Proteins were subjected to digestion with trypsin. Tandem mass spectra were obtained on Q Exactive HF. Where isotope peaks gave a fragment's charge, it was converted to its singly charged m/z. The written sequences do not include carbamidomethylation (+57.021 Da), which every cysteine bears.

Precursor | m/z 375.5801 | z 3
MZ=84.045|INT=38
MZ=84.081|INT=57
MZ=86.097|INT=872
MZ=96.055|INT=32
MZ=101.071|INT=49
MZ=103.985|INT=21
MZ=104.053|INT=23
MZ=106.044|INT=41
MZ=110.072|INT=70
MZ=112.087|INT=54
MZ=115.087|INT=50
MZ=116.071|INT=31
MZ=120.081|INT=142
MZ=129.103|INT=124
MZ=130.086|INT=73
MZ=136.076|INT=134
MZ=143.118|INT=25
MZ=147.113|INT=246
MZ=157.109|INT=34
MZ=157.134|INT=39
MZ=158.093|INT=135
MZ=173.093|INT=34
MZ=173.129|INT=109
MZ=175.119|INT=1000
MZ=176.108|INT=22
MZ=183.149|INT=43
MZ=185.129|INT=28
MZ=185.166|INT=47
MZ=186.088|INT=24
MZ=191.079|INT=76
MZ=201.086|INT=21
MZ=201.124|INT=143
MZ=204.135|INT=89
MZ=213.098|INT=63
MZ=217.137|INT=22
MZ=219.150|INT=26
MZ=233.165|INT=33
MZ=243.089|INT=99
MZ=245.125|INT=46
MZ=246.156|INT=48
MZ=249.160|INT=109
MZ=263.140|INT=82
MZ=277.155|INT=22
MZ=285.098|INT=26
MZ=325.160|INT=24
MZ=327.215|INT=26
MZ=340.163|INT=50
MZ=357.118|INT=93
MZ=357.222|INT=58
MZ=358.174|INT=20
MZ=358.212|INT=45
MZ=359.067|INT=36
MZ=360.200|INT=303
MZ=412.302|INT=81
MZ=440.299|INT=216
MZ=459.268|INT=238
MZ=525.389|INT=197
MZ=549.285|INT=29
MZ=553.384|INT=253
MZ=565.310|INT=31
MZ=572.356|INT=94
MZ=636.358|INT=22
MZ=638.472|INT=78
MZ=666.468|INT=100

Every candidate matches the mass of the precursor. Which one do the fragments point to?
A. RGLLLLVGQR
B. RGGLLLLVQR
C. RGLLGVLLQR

Select A (RGLLLLVGQR). Matched b and y ions: 8 for A, 2 for B and 4 for C.

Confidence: 0.99
Marked peaks: y_1 at 175.12 | y_3 at 360.20 | y_4 at 459.27 | y_5 at 572.36 | b_3 at 327.22 | b_4 at 440.30 | b_5 at 553.38 | b_6 at 666.47 | y_1-H2O at 157.11 | y_1-NH3 at 158.09 | a_4 at 412.30 | a_5 at 525.39 | a_6 at 638.47 | internal GQ at 186.09 | immonium Q-NH3 at 84.05 | immonium L/I at 86.10 | immonium Q at 101.07 | immonium R-NH3 at 112.09